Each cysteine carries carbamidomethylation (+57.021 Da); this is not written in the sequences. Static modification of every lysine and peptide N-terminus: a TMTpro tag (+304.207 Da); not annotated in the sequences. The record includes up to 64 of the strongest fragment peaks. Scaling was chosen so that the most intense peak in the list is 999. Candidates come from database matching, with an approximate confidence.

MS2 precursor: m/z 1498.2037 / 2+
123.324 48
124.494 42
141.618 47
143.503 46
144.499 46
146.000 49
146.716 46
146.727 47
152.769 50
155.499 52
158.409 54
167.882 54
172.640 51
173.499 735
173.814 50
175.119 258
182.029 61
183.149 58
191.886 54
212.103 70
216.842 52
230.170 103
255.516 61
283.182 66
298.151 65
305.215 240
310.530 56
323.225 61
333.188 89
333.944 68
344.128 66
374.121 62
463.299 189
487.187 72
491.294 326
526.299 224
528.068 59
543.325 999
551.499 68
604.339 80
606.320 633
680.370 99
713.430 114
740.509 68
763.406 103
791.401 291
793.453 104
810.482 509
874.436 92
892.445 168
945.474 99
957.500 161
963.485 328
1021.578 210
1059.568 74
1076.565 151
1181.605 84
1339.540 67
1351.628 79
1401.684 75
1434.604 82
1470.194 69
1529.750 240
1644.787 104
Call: WDGQTAICDDGAGYCPNPGIPIGTR, probability 0.99
Chemical formula: C122[13C]7H196N34[15N]2O42S2
Cleavages seen: 16 of 24
Annotated peaks:
123.324 48 n/a
124.494 42 n/a
141.618 47 n/a
143.503 46 n/a
144.499 46 n/a
146.000 49 n/a
146.716 46 n/a
146.727 47 n/a
152.769 50 n/a
155.499 52 n/a
158.409 54 n/a
167.882 54 n/a
172.640 51 n/a
173.499 735 n/a
173.814 50 n/a
175.119 258 y1
182.029 61 n/a
183.149 58 n/a
191.886 54 n/a
212.103 70 internal PN
216.842 52 n/a
230.170 103 n/a
255.516 61 n/a
283.182 66 n/a
298.151 65 n/a
305.215 240 tag ion
310.530 56 n/a
323.225 61 n/a
333.188 89 y3
333.944 68 n/a
344.128 66 n/a
374.121 62 n/a
463.299 189 a1
487.187 72 n/a
491.294 326 b1
526.299 224 y5-17
528.068 59 n/a
543.325 999 y5
551.499 68 n/a
604.339 80 n/a
606.320 633 b2
680.370 99 n/a
713.430 114 y7
740.509 68 n/a
763.406 103 a4
791.401 291 b4
793.453 104 y8-17
810.482 509 y8
874.436 92 b5-18
892.445 168 b5
945.474 99 b6-18
957.500 161 n/a
963.485 328 b6
1021.578 210 y10
1059.568 74 n/a
1076.565 151 b7
1181.605 84 y11
1339.540 67 n/a
1351.628 79 b9
1401.684 75 y13
1434.604 82 n/a
1470.194 69 n/a
1529.750 240 y15
1644.787 104 y16

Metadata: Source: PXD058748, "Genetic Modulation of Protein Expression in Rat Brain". Taxon: Rattus norvegicus. Recorded for this sample: material: whole brain. Digested with trypsin. Measured on Orbitrap Fusion (HCD).